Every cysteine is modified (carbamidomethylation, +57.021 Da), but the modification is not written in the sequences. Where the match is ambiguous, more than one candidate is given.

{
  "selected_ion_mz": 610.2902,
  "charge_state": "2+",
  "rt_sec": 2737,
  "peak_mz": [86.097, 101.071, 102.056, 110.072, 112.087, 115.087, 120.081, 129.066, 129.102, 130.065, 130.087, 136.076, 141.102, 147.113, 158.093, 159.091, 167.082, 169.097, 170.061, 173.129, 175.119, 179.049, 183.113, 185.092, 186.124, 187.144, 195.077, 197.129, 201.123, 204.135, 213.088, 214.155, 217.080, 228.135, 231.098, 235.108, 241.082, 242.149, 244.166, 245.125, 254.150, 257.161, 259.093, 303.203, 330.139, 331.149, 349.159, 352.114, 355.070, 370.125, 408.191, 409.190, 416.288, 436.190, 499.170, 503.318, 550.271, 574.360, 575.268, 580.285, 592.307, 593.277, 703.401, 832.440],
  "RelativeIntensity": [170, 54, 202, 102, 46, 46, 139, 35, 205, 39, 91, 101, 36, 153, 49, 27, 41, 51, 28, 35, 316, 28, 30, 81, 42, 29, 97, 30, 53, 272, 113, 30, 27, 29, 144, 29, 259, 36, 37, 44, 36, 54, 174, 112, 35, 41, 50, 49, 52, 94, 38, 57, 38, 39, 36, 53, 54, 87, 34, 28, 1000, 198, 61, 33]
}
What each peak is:
imm L/I	86.097
a1	102.056
y1-H2O	129.102
y1-NH3	130.087
y1	147.113
y2-H2O	186.124
y2	204.135
a2	231.098
b2-H2O	241.082
b2	259.093
y3	303.203
b3-H2O	370.125
y4	416.288
b4-H2O	499.170
y5	503.318
y6	574.360
y7	703.401
y8	832.440
Candidate: EEEEEASLVGK
Certainty: 99%
Other contenders: none found
Chemical formula: C50H82N12O23; Calculated monoisotopic mass: 1218.5616 Da; Mass error: +3.5 ppm; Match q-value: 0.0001; Source protein: ATP-dependent RNA helicase (ddx-10, Q9N478); Residues: 539-549; Organism: Caenorhabditis elegans; Neutral mass: 1218.566 Da; Order taken from the database: none

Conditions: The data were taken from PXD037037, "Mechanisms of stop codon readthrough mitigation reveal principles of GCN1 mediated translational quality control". Species in the dataset: Caenorhabditis elegans and Homo sapiens. The protein sample was treated with trypsin for digestion. These are HCD spectra acquired on Q Exactive HF.